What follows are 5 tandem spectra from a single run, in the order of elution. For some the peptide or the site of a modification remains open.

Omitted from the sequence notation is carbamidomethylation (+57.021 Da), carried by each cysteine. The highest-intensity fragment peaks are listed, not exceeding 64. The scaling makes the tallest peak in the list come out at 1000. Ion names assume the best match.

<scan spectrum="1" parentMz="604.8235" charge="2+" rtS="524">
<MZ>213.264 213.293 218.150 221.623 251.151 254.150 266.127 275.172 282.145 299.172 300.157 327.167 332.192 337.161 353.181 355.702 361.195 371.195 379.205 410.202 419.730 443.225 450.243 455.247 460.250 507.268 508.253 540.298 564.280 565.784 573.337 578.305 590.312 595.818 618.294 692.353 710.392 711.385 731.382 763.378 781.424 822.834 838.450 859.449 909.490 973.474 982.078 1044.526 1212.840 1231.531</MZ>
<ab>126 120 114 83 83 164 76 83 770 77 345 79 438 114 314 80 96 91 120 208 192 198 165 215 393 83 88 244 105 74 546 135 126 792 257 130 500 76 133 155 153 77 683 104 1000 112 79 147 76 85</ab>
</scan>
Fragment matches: 218.150 = y2; 251.151 = int. HL; 266.127 = int. GAH; 275.172 = y3; 282.145 = b2-H2O; 299.172 = int. K(ac)AG; 300.157 = b2; 332.192 = y4; 337.161 = int. AGAH; 353.181 = b3-H2O; 355.702 = y7 2+; 371.195 = b3; 379.205 = int. HLQ; 410.202 = b4-H2O; 419.730 = y9 2+; 443.225 = y5-NH3; 450.243 = int. AHLQ; 455.247 = y10 2+; 460.250 = y5; 540.298 = y11 2+; 573.337 = y6; 595.818 = precursor-H2O 2+; 618.294 = b6-H2O; 710.392 = y7; 731.382 = b7-H2O; 781.424 = y8; 838.450 = y9; 859.449 = b8-H2O; 909.490 = y10; 973.474 = b10-H2O; 1044.526 = b11-H2O
Leading candidate: EK(ac)AGAHLQGGAK (99%)
PTMs: acetylation on K2; Elemental formula: C51H85N17O17; Calculated monoisotopic mass: 1207.6309 Da; Precursor error: +1.3 ppm; Explained intensity: 82%; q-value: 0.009; Precursor neutral mass: 1207.632 Da; Residues the ladder does not order: A11-K12

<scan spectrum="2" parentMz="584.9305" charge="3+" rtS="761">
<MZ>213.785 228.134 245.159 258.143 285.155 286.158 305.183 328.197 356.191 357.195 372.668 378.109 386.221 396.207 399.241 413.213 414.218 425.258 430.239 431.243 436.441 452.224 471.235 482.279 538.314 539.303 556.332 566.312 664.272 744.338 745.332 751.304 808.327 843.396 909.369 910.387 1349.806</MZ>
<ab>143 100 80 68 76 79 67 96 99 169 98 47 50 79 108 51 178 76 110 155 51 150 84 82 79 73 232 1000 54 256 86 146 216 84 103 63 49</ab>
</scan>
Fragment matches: 258.143 = b2; 305.183 = y3; 372.668 = b6 2+; 452.224 = b4; 664.272 = y6; 744.338 = b6; 751.304 = y7; 808.327 = y8; 843.396 = b7; 909.369 = y9
Leading candidate: SK(ac)GHYEVTGSDDETGK via the M+1 peak (99%)
PTMs: acetylation on K2; Elemental formula: C72H110N20O31; Calculated monoisotopic mass: 1750.7646 Da; Explained intensity: 26%; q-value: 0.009; Precursor neutral mass: 1751.770 Da (M+1 peak); Residues the ladder does not order: S1-K2, G3-H4, Y5-E6, D11-E13, T14-K16

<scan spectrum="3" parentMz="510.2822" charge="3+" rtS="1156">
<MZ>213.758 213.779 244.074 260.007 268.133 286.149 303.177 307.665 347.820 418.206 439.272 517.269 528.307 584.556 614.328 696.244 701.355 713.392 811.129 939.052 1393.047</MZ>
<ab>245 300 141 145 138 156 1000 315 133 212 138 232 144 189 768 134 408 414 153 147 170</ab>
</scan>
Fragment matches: 286.149 = y2-NH3; 303.177 = y2; 307.665 = y5 2+; 418.206 = y3; 439.272 = b4-H2O; 517.269 = y4; 528.307 = b5; 614.328 = y5; 701.355 = y6; 713.392 = b7
Leading candidate: KGK(ac)TAQGLSPVDQR via the M+2 peak (65%) / K(ac)GKTAQGLSPVDQR via the M+2 peak (35%)
The doubt is over which residue is modified.
Precursor neutral mass: 1527.825 Da (M+2 peak)

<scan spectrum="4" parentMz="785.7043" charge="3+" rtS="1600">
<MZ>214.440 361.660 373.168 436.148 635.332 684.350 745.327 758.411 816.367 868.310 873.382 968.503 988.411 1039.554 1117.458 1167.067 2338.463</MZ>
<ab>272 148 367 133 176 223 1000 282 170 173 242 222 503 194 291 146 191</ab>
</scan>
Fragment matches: 373.168 = y6 2+; 684.350 = b6; 745.327 = y6; 816.367 = y7; 873.382 = y8; 968.503 = b9; 988.411 = y9; 1117.458 = y10
Leading candidate: KPEESLGK(ac)GAAQEN(deam)GAPECSPR (90%)
PTMs: acetylation on K8 and deamidation on N14; Elemental formula: C96H155N29O38S; Calculated monoisotopic mass: 2354.0809 Da; Precursor error: +4.3 ppm; Explained intensity: 64%; Precursor neutral mass: 2354.091 Da; Residues the ladder does not order: K1-L6, G7-G9, A10-Q12, P17-R22

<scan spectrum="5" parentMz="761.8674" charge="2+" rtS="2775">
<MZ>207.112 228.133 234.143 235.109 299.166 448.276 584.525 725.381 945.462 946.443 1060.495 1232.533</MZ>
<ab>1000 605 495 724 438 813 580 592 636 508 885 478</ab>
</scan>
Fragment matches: 207.112 = a2; 228.133 = int. GK(ac); 234.143 = y2; 235.109 = b2; 448.276 = y4; 725.381 = y6; 945.462 = y8; 1060.495 = y9
Leading candidate: YAGK(ac)DGYNYTLSK via the M+1 peak (99%)
PTMs: acetylation on K4; Elemental formula: C69H100N16O23; Calculated monoisotopic mass: 1520.7147 Da; Explained intensity: 74%; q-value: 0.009; Precursor neutral mass: 1521.720 Da (M+1 peak); Residues the ladder does not order: Y1-A2, G3-K4, G6-Y7, N8-Y9, T10-L11, S12-K13

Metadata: The material is from Homo sapiens. Recorded for this sample: strain: HepG2; material: cells; health: hepatoblastoma; genotype: wild type; extract: lysine acetylation peptide enrichment (pan anti-Kac). The proteins had been digested by trypsin. MS instrument: Q Exactive HF | fragmentation: HCD.